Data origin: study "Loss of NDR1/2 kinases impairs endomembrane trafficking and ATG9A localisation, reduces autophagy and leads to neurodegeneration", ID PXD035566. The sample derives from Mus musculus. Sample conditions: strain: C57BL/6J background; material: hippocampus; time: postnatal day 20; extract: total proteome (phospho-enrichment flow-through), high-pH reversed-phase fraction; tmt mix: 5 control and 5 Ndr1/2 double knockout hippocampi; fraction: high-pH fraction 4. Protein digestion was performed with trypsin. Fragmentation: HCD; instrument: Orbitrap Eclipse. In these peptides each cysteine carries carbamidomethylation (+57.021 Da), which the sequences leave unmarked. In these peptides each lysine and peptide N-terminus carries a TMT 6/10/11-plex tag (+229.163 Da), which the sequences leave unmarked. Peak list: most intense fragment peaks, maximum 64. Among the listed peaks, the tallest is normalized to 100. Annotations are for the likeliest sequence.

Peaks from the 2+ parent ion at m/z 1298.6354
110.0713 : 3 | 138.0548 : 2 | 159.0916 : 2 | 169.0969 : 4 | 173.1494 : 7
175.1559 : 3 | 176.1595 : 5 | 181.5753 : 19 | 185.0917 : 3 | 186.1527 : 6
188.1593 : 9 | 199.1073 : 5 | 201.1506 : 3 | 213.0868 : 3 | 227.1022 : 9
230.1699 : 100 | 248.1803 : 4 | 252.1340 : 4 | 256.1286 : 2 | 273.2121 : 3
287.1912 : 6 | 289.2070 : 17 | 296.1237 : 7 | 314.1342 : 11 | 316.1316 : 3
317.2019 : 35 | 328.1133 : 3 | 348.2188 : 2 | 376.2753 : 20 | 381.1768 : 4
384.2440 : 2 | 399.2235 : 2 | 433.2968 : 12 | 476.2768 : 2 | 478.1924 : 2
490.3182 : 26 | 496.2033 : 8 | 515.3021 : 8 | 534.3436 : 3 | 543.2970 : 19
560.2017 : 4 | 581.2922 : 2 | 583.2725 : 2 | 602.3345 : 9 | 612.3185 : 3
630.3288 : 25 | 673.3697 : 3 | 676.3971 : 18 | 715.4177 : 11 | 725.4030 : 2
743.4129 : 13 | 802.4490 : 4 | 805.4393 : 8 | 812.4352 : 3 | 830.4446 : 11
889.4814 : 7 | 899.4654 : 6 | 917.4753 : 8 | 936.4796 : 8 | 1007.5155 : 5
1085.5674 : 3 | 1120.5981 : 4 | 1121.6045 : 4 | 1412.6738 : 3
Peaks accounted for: imm. W 159.0916 | internal PA 169.0969 | internal SP 185.0917 | internal PE-28 199.1073 | internal PE 227.1022 | whole tag 230.1699 | internal SPA 256.1286 | a1 289.2070 | internal PES-18 296.1237 | internal PES 314.1342 | internal EW 316.1316 | b1 317.2019 | y1 376.2753 | y2 433.2968 | y3 490.3182 | a3 515.3021 | b3 543.2970 | internal PAM(ox)ED 560.2017 | a4 602.3345 | b4-18 612.3185 | b4 630.3288 | y4 676.3971 | a5 715.4177 | b5-18 725.4030 | b5 743.4129 | a6 802.4490 | y5 805.4393 | b6-18 812.4352 | b6 830.4446 | a7 889.4814 | b7-18 899.4654 | b7 917.4753 | y6 936.4796 | y7 1007.5155 | b9 1085.5674 | y8 1120.5981 | y8+i 1121.6045 | b12-64 1412.6738
Best candidate: SPESLSSPAM(ox)EDLAMEWGGK (confidence 99%)
PTMs: oxidation on M10
Molecular formula: C106[13C]8H180N24[15N]2O38S2
Matched intensity: 80%
Bonds covered: 15 of 19
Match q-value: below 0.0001
Neutral mass: 2595.256 Da
Stretches of unproven order: P2-E3, P8-A9, M10-D12